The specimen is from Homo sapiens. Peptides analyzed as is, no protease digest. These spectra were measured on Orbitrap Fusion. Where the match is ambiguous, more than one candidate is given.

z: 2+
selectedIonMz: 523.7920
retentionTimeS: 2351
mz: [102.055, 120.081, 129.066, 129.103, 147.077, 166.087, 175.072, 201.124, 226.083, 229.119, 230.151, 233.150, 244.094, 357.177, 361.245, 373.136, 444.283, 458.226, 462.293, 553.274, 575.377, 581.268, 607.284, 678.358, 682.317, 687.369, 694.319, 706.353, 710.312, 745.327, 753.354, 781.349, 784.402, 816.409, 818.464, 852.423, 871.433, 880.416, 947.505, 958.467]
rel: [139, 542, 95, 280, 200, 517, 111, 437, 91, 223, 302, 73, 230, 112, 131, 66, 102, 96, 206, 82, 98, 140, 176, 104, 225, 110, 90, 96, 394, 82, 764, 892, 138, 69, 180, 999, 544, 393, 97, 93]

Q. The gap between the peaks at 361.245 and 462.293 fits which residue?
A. For a gap of 101.048, the match is threonine (T), with residue mass 101.048.

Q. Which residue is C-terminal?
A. L/I = leucine or isoleucine.

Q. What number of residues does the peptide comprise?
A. 9 residues long.

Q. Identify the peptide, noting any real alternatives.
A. VENEITKTL
Estimated confidence: 0.99

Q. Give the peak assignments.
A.
233.150,y2
361.245,y3
462.293,y4
575.377,y5
818.464,y7
947.505,y8
229.119,b2
444.283,y4-H2O
201.124,a2
102.055,Imm-E
Likely co-fragmented peptide: SSSYREAVF [z=2] - y1 166.087, b2 175.072, b5 581.268, b6 710.312, b7 781.349, y6 784.402, y7 871.433, b8 880.416, y8 958.467